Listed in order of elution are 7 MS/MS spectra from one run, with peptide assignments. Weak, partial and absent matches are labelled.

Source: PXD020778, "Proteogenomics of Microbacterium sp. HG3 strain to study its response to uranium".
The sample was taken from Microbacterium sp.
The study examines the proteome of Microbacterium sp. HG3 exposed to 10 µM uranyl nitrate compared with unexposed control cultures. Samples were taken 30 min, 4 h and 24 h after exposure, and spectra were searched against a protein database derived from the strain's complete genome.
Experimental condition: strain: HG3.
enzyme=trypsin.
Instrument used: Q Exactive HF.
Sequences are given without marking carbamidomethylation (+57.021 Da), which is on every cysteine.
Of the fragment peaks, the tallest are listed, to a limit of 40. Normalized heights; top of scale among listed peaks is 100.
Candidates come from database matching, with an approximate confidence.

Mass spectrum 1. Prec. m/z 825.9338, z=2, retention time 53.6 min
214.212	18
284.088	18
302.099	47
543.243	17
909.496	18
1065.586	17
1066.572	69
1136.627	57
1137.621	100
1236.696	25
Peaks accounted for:
909.496 → y8
1065.586 → y10 +GV
1136.627 → y11 +A
302.099 → b3 +EGD
284.088 → b3-H2O
1137.621 → y11 isotope
Best candidate: EGDIVAGVIQQGPNPR picked at isotope +1
Estimated probability: 0.90
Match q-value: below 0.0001
Order not fixed by the main ion series: E1-D3, I4-V5, G7-V8, I9-R16

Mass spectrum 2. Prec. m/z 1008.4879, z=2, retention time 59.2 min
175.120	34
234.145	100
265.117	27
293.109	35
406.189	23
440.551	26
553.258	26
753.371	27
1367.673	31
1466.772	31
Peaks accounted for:
234.145 → y2 +SK
406.189 → y4 +GD
553.258 → y5 +F
753.371 → y7 +LS
293.109 → b2 +YE
265.117 → a2
Best candidate: YEGAEVDGDKVVLSFGDSK picked at isotope +1
Estimated probability: 0.90
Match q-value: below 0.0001
Order not fixed by the main ion series: Y1-E2, G3-V12, L13-S14, G16-D17, S18-K19

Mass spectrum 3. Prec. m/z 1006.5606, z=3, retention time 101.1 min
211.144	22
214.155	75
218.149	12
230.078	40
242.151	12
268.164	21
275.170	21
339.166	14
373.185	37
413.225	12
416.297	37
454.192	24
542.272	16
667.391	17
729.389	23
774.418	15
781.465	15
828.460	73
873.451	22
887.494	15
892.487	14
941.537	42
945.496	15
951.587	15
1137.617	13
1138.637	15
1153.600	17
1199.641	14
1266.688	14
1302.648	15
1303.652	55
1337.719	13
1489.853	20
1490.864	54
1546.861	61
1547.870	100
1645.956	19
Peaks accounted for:
218.149 → y2 +AK
275.170 → y3 +G
1489.853 → y14
1546.861 → y15 +G
1645.956 → y16 +V
373.185 → b3 +RTD
729.389 → b7
828.460 → b8 +V
941.537 → b9 +I
1137.617 → b22++
242.151 → int. IGA
1490.864 → y14 isotope
1547.870 → y15 isotope
Best candidate: RTDATLAVIGAEATVGPFSFLRPGTVLGAK picked at isotope +2
Estimated probability: 0.90
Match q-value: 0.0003
Order not fixed by the main ion series: R1-D3, A4-A7, G10-T14, P17-R22, P23-L27, A29-K30

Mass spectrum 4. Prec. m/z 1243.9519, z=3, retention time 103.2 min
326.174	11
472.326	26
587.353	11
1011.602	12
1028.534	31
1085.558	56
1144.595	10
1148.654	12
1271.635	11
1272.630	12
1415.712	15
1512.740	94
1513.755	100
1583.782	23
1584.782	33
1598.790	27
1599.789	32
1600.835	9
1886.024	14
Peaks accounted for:
472.326 → y4
587.353 → y5 +D
1028.534 → y10
1085.558 → y11 +G
1271.635 → y12 +W
1415.712 → y14 +GS
1512.740 → y15 +P
1583.782 → y16 +A
1144.595 → b9
1513.755 → b29++
1272.630 → y12 isotope
1584.782 → y16 isotope
Best candidate: ILDPVEKYWAAQGGPVEQYAPGSWGPASADDLLAR picked at isotope +2
Estimated probability: 0.45
Other contenders: ILDPVEKYWAAEGGPVEQYAPGSWGPASADDLLAR picked at isotope +1 (confidence 0.35)
The evidence is split between these peptides.

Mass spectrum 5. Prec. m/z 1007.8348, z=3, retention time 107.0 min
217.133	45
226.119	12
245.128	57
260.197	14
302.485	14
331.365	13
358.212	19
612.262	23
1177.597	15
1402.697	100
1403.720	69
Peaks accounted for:
260.197 → y2 +LK
1177.597 → y11
1402.697 → y13 +PQ
612.262 → b6
358.212 → int. PFL
Best candidate: DPEGNVVFTNSTPFLPQDNNMSSLGVLK picked at isotope +1
Estimated probability: 0.55

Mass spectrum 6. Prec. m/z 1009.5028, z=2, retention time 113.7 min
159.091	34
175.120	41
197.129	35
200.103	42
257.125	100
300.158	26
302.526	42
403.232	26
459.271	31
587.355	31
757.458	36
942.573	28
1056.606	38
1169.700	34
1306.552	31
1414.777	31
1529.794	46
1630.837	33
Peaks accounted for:
175.120 → y1 +R
403.232 → y3 +VE
587.355 → y5 +AL
757.458 → y7 +AV
1056.606 → y10 +DAL
1169.700 → y11 +L
200.103 → b2 +AQ
257.125 → b3 +G
300.158 → int. LDA
Best candidate: AQGMTDDELDALAVALVER picked at isotope +1
Estimated probability: 0.90
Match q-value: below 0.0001
Order not fixed by the main ion series: A1-Q2, M4-E8, D10-L12, A13-V14, A15-L16, V17-E18

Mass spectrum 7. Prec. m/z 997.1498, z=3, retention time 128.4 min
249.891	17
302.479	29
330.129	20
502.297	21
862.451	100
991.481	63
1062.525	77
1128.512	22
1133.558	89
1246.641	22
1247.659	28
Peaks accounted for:
502.297 → y4
991.481 → y9
1062.525 → y10 +A
1133.558 → y11 +A
1246.641 → y12 +I
1128.512 → b11
330.129 → int. VDD
Best candidate: FIMHGDGELAGWVDDVIAAEGMTADIVR picked at isotope +1
Estimated probability: 0.90
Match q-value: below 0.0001
Order not fixed by the main ion series: F1-G11, W12-V16, E20-A24, D25-R28